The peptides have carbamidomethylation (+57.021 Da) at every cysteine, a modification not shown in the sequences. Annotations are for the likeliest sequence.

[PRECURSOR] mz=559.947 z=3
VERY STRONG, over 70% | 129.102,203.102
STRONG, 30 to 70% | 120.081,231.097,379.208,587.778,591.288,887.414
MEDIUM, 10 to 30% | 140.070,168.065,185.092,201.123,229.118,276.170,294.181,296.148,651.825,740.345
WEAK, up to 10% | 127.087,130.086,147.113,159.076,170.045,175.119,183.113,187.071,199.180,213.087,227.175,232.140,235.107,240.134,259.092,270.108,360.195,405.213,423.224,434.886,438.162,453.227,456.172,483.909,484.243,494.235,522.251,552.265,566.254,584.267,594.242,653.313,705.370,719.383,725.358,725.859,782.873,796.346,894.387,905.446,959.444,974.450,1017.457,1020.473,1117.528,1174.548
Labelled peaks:
175.119: y1
232.140: y2
379.208: y3
494.235: y4
591.288: y5
296.148: y5^2
719.383: y6
360.195: y6^2
905.446: y8
453.227: y8^2
1020.473: y9
1117.528: y10
1174.548: y11
587.778: y11^2
651.825: y12^2
434.886: y12^3
725.358: y13^2
483.909: y13^3
782.873: y14^2
522.251: y14^3
229.118: b2
959.444: b9
201.123: a2
270.108: internal GPD
120.081: imm F
484.243: y13^3 isotope
725.859: y13^2 isotope
Proposed sequence: LDFKGPDGEKPDFGR
Match confidence: 0.99
Mods: none | Calculated mass: 1676.8158 Da | Source protein: CRISPR-associated RAMP protein Csx10 (Cthe_2053, A3DH31) | Protein positions: 297-311 | Protein's organism: Acetivibrio thermocellus | Observed mass: 1676.819 Da

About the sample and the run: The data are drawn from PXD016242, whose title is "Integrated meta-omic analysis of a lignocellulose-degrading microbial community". Experimental condition: organism: SEM1b microbial consortium (Ruminiclostridium thermocellum, Coprothermobacter proteolyticus, Methanothermobacter thermautotrophicus and others); material: cells from culture; medium: spruce cellulose medium; time: 23 h. The peptides result from digestion with trypsin. Mass spectrometer Q Exactive, fragmentation HCD.